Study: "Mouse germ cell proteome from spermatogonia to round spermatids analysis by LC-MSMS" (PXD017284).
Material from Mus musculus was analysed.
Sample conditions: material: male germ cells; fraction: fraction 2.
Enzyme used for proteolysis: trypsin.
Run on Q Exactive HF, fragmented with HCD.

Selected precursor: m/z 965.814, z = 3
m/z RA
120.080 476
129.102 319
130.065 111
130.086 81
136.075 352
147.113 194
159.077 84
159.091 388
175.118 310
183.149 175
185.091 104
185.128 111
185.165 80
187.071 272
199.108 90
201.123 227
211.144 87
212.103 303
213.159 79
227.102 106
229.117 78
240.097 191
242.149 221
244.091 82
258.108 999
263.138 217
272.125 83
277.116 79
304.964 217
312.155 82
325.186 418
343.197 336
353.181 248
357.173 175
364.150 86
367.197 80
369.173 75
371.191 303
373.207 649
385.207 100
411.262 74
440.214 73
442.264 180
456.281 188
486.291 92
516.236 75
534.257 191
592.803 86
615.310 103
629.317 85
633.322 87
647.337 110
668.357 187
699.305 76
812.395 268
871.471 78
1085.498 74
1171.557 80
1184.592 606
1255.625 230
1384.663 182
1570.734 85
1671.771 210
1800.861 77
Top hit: EGALVSPSLLQETWEAPTDTFHLPEK
Probability correct: 99%
Could also be: n/a
Mods: none
Formula: C131H199N31O43
Calculated monoisotopic mass: 2894.4338 Da
Explained intensity: 68%
Bond coverage: 13 of 25
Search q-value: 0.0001
Protein match: piRNA biogenesis protein EXD1 (Exd1, Q8CDF7)
Location: 519-544
Order not shown by the fragments: E1-G2, V5-Q11, P17-D19, T20-H22, P24-E25
Peak identities:
immonium F 120.080
y1-H2O 129.102
y1-NH3 130.086
y1 147.113
a2 159.077
immonium W 159.091
internal-LP-CO 183.149
internal-SP 185.091
internal-AL 185.128
internal-LV-CO 185.165
b2 187.071
internal-PT 199.108
internal-SL 201.123
internal-LP 211.144
internal-LV 213.159
internal-PE 227.102
b3-H2O 240.097
internal-LQ 242.149
b3 258.108
internal-SPS 272.125
a4 343.197
b4-H2O 353.181
internal-DTF 364.150
b4 371.191
y3 373.207
internal-SPSL 385.207
internal-PSLL 411.262
internal-SLLQ 442.264
y4 486.291
y10^2 592.803
internal-PSLLQE 668.357
internal-PTDTFH 699.305
y7 871.471
y10 1184.592
y11 1255.625
y12 1384.663
y13 1570.734
y14 1671.771
y15 1800.861